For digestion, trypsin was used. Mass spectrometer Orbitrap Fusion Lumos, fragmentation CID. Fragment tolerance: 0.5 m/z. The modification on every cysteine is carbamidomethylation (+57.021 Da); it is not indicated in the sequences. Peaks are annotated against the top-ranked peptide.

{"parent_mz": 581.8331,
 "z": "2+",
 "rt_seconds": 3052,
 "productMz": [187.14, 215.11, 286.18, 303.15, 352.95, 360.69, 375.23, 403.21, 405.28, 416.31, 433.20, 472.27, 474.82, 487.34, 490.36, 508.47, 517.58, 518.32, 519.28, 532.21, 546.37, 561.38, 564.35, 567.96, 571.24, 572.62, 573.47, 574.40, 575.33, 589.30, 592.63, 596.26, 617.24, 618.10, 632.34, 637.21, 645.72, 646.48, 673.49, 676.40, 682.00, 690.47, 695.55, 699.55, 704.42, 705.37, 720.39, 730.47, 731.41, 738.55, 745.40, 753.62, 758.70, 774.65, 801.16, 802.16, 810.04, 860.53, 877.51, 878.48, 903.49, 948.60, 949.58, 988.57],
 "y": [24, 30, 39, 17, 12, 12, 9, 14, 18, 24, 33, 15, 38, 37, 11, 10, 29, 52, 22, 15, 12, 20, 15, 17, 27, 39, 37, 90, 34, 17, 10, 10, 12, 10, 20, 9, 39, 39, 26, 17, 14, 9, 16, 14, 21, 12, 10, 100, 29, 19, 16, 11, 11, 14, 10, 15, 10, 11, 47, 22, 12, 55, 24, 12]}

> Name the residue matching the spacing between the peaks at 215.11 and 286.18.
The observed gap, 71.07, agrees with the residue mass of alanine (A), 71.04.

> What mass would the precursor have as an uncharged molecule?
1161.652 Da, obtained as 2 × (m/z − 1.00728).

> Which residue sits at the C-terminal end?
Arginine, written R.

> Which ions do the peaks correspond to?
{"y2 +QR": 303.15, "y3 +L": 416.31, "y4 +A": 487.34, "y5 +S": 574.40, "y6 +V": 673.49, "y7 +G": 730.47, "y8 +F": 877.51, "y9 +A": 948.60, "y9 2+": 474.82, "b2 +TL": 215.11, "b3 +A": 286.18, "b4 +F": 433.20, "b5 +G": 490.36, "b6 +V": 589.30, "b7 +S": 676.40, "b9 +AL": 860.53, "b10 +Q": 988.57, "b5-H2O": 472.27, "a2": 187.14, "a4": 405.28, "a6": 561.38, "precursor-H2O 2+": 572.62, "y5 13C": 575.33, "y7 13C": 731.41, "y8 13C": 878.48, "y9 13C": 949.58}

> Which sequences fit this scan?
  TLAFGVSALQR [almost certain, 99%]